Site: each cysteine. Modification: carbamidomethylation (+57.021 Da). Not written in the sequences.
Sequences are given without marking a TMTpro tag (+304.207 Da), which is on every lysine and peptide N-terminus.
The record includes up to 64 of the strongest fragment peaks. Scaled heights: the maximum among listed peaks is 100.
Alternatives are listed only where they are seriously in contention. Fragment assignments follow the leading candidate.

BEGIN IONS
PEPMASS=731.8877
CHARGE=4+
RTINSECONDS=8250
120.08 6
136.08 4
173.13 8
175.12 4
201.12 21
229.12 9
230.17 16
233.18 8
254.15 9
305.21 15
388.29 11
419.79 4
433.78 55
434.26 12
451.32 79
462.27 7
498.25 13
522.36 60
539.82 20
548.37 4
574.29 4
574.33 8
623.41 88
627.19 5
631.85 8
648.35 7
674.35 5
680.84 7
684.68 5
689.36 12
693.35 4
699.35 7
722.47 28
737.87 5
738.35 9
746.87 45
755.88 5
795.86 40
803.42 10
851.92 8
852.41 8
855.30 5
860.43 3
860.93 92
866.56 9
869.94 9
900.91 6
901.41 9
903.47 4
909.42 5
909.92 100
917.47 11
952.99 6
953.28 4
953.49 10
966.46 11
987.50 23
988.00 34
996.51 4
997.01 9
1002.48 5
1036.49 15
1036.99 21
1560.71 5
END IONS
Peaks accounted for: int(SL-CO) 173.13 | int(SL) 201.12 | int(DL) 229.12 | intact tag 305.21 | b2 2+ 433.78 | b1 434.26 | y1 451.32 | y2 522.36 | b4 2+ 539.82 | b5-H3PO4 2+ 574.33 | y3 623.41 | b6-H3PO4 2+ 631.85 | b6 2+ 680.84 | b7-H3PO4 2+ 689.36 | y4 722.47 | b7 2+ 738.35 | b8-H3PO4 2+ 746.87 | b8 2+ 795.86 | b9-H3PO4 2+ 803.42 | b9 2+ 852.41 | b10-H3PO4 2+ 860.93 | b2 866.56 | b10-H2O 2+ 900.91 | b10-H2O 2+ isotope 901.41 | b10 2+ 909.92 | b11-H3PO4 2+ 917.47 | b12-H3PO4 2+ 952.99 | b12-H3PO4 2+ isotope 953.49 | b11 2+ 966.46 | b13-H3PO4 2+ 996.51 | b13-H3PO4 2+ isotope 997.01 | b13-H2O 2+ 1036.49 | b13-NH3 2+ 1036.99
Rank 1: EKPDS[Phospho]DDDLDIASLVTAK
Confidence: 99%
Close rivals: none found
Modifications: phosphorylation on S5; Molecular formula: C105[13C]21H210N23[15N]6O46P; Monoisotopic mass: 2923.5249 Da; Error: -1.1 ppm; Intensity explained: 78%; Cleavages seen: 13 of 17; From protein: Leucine zipper protein 1 (LUZP1, Q86V48); Position in protein: 655-672; Species: Homo sapiens; Neutral mass: 2923.522 Da

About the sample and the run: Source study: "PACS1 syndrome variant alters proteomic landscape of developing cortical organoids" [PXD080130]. Species of origin: Homo sapiens. Sample conditions: material: cortical organoids. The proteins underwent trypsin digestion. Data were collected with HCD fragmentation on Orbitrap Fusion Lumos.